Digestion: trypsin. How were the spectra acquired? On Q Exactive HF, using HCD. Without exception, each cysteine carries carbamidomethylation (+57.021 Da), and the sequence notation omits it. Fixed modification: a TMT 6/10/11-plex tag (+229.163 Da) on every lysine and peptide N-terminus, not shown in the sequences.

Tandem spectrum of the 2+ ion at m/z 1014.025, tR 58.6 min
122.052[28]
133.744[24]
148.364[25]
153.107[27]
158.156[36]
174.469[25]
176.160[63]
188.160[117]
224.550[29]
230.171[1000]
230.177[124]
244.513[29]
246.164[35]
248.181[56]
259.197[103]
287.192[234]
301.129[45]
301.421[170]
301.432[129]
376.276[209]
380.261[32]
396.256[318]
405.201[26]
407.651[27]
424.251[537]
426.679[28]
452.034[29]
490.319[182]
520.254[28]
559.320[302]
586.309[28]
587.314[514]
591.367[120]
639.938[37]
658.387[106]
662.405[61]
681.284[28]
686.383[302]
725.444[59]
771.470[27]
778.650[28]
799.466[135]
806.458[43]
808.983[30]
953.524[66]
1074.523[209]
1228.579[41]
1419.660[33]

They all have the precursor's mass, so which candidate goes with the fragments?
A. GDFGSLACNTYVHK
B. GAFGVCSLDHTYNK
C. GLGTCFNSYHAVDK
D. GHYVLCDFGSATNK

D, which is GHYVLCDFGSATNK. Matched b and y ions by option: 2 for A, 3 for B, 2 for C and 13 for D.

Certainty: confident
Matched peaks:
230.171,tag ion
424.251,b2+
587.314,b3+
396.256,a2+
686.383,b4+
559.320,a3+
287.192,b1+
1074.523,b7+
376.276,y1+
490.319,y2+
799.466,b5+
591.367,y3+
658.387,a4+
259.197,a1+
953.524,y7+
662.405,y4+
301.129,HY internal
806.458,y6+
1228.579,y9+
771.470,a5+